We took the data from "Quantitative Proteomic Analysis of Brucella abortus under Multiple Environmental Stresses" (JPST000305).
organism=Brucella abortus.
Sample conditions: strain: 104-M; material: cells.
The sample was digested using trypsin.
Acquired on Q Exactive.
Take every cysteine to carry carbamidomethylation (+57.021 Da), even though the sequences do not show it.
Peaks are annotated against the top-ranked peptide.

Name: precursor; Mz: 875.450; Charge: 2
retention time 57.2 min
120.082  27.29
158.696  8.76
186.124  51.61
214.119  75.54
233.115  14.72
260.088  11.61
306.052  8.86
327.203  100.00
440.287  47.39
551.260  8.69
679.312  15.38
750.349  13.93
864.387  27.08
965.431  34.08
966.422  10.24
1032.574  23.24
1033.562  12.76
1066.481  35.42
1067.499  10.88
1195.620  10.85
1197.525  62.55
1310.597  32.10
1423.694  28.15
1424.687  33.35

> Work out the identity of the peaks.
679.312 (y(7)), 750.349 (y(8) +A), 864.387 (y(9) +N), 965.431 (y(10) +T), 1066.481 (y(11) +T), 1197.525 (y(12) +M), 1310.597 (y(13) +I), 1423.694 (y(14) +L), 214.119 (b(2) +NV), 327.203 (b(3) +I), 440.287 (b(4) +L), 186.124 (a(2)), 1424.687 (y(14) 13C)

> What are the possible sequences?
NVILIMTTNAGASDMAK
How sure: 99%

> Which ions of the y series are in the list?
y7, y8, y9, y10, y11, y12, y13 and y14.

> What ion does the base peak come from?
The annotation at m/z 327.203 is b(3), which stands for the first 3 residues (NVI), charge 1+.

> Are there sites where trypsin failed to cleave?
No missed cleavages.

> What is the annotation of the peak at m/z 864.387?
The peak at m/z 864.387 belongs to y(9), i.e. the last 9 residues (NAGASDMAK), charge 1+.